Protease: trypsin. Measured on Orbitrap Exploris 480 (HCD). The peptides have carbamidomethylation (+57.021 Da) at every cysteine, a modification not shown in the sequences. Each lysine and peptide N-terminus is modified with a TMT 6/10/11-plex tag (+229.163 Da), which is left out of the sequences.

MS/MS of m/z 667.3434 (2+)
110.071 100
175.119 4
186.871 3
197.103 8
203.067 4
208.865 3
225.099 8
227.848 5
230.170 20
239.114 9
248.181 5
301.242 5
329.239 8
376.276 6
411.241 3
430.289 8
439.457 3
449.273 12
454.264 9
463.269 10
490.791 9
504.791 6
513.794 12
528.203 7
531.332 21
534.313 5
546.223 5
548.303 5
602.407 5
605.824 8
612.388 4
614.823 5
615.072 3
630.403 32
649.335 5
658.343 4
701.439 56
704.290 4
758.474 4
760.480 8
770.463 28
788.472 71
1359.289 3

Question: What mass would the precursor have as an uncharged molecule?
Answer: Evaluating 2 × (m/z − 1.00728) gives 1332.672 Da.

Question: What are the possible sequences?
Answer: VTTVASHTSDS
Estimated confidence: 99%
Other candidates: nothing close

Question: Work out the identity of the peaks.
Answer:
110.071: imm. H
197.103: internal SH-CO
203.067: y2-H2O
225.099: internal SH
230.170: cleaved tag
239.114: internal HT
301.242: a1
329.239: b1
430.289: b2
454.264: b7-H2O(2+)
463.269: b7(2+)
504.791: b8-H2O(2+)
513.794: b8(2+)
528.203: y5-H2O
531.332: b3
548.303: b9-H2O(2+)
602.407: a4
605.824: b10-H2O(2+)
612.388: b4-H2O
614.823: b10(2+)
630.403: b4
658.343: p-H2O(2+)
701.439: b5
704.290: y7
760.480: a6
770.463: b6-H2O
788.472: b6

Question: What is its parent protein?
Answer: Clusterin (CLU, P10909), residues 386 to 396.